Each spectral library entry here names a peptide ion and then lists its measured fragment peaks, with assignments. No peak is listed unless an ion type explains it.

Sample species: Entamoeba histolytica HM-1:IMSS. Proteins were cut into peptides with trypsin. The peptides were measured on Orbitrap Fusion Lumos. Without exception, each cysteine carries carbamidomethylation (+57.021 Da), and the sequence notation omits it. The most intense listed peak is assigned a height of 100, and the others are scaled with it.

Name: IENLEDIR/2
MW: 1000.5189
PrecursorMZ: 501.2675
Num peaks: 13
175.119 28 y1
215.139 68 a2
243.134 43 b2
288.203 85 y2
357.177 14 b3
403.230 17 y3
532.273 26 y4
645.356 24 y5
742.371 19 y6-17
759.398 100 y6
870.430 11 y7-18
871.416 12 y7-17
888.440 58 y7
ID confidence: near certain, 99%